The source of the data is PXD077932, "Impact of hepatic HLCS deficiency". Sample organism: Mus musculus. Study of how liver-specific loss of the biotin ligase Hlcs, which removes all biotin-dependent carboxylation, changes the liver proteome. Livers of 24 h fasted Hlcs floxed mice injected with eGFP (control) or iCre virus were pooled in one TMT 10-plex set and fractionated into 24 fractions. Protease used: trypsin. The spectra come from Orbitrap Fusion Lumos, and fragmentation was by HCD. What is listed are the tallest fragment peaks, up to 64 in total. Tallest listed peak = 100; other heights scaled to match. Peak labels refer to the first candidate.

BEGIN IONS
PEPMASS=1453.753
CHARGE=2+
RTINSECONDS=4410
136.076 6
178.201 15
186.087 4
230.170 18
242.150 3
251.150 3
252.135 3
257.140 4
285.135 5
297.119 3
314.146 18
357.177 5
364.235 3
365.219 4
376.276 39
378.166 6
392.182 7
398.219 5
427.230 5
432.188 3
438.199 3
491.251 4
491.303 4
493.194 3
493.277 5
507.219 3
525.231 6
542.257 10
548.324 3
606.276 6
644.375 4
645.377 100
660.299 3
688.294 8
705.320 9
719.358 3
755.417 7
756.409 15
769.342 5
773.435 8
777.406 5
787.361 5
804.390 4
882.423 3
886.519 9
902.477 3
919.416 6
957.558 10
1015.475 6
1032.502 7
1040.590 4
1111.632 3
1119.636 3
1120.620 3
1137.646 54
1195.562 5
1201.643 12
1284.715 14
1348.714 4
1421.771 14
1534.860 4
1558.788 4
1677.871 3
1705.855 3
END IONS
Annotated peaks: y1 376.276; y2 491.303; y3 548.324; y4 645.377; y5 773.435; y6 886.519; y7 957.558; y9 1201.643; y10 1348.714; b2 186.087; b3 314.146; b4 427.230; b5 542.257; b6 705.320; b7 804.390; b8 919.416; b9 1032.502; b10 1195.562; b13 1558.788; b14 1705.855; y5-17 756.409; y8-64 1040.590; y9-64 1137.646; y10-64 1284.715; y11-64 1421.771; y12-64 1534.860; b3-17 297.119; b5-17 525.231; b6-17 688.294; b7-17 787.361; b9-17 1015.475; a14 1677.871; QL internal 242.150; IH internal 251.150; HF-28 internal 257.140; HF internal 285.135; QLD internal 357.177; IIH internal 364.235; DYV internal 378.166; LDY internal 392.182; IHF internal 398.219; LDYV internal 491.251; DYVD internal 493.194; immonium Y 136.076; tag ion 230.170
Candidate peptides:
#1 NAQLDYVDLYIIHFPM[Oxidation]ALQPGDK[TMT6plex] (0.98)
Mods: oxidation on M16 and a TMT 6/10/11-plex tag on K23; Calculated monoisotopic mass: 2905.4887 Da; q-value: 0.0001; Order not fixed by the main ion series: N1-A2, I11-H13, P15-M16